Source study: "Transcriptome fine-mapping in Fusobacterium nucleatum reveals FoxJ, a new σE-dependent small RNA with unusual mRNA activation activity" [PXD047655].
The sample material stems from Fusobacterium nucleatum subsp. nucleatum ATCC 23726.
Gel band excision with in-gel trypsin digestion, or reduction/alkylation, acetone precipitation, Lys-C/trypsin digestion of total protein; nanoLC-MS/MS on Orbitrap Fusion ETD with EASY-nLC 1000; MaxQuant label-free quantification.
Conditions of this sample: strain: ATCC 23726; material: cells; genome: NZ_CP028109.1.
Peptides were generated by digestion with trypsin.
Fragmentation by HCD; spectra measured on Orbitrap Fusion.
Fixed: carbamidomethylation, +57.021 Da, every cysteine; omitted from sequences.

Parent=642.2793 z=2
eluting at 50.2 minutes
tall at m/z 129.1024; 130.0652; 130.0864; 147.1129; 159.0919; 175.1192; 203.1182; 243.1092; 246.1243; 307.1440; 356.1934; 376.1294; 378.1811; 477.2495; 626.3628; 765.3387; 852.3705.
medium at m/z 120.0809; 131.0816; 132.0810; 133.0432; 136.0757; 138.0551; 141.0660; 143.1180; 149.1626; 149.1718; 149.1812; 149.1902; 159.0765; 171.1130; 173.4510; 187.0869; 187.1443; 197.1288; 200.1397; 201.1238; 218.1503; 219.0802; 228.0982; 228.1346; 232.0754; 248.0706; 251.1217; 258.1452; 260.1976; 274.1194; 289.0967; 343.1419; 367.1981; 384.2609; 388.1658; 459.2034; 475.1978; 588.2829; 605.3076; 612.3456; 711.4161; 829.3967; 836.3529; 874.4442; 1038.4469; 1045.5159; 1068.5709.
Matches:
1. ASSWSCQVACK (confident, 99%)
Formula: C52H82N16O18S2 | Calculated mass: 1282.5434 Da | Bond coverage: 9 of 10 | Organism: Fusobacterium nucleatum | Order taken from the database: A1-S2
Peak labels:
* 147.1129 = y1+
* 307.1440 = y2+
* 378.1811 = y3+
* 477.2495 = y4+
* 605.3076 = y5+
* 765.3387 = y6+
* 852.3705 = y7+
* 1038.4469 = y8+
* 159.0765 = b2+
* 129.1024 = y1-H2O+
* 130.0864 = y1-NH3+
* 588.2829 = y5-NH3+
* 141.0660 = b2-H2O+
* 228.0982 = b3-H2O+
* 131.0816 = a2+
* 376.1294 = internal SCQ
* 388.1658 = internal CQV
* 459.2034 = internal CQVA
* 475.1978 = internal SCQV
* 133.0432 = imm. C(cam)
* 159.0919 = imm. W